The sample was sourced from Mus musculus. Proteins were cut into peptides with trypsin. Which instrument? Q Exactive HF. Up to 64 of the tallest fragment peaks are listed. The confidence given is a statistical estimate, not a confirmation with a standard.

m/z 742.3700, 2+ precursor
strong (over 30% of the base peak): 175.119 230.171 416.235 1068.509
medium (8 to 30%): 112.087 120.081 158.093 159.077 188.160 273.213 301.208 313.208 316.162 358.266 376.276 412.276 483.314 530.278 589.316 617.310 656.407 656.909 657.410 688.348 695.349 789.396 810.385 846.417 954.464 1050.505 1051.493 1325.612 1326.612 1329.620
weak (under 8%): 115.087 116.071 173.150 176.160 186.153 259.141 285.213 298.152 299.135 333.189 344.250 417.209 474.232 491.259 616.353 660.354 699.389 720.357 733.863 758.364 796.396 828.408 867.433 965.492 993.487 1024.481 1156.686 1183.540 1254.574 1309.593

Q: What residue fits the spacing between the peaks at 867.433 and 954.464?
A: Delta = 87.031; match: serine (S) (residue mass 87.032).

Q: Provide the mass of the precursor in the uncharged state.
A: The calculation (m/z − 1.00728) × 2 returns 1482.725 Da.

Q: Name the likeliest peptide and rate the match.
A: [TMT6plex]-ADNSATGFGTGTR
Est. probability: 0.99

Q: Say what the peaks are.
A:
immonium R-NH3: 112.087
immonium F: 120.081
y1-NH3: 158.093
internal-SA: 159.077
y1: 175.119
tag ion: 230.171
y2-NH3: 259.141
a1: 273.213
b1: 301.208
y3-NH3: 316.162
y3: 333.189
b2: 416.235
y4-NH3: 417.209
y5-NH3: 474.232
y5: 491.259
b3: 530.278
a4: 589.316
b4: 617.310
a5: 660.354
b5: 688.348
y7: 695.349
prec-NH3++: 733.863
b6: 789.396
y8: 796.396
b7-H2O: 828.408
b7: 846.417
y9: 867.433
y10: 954.464
a8: 965.492
b8: 993.487
b9: 1050.505
y11: 1068.509
y12: 1183.540

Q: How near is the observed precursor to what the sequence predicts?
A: theoretical_mz=742.3706; error=-0.8 ppm.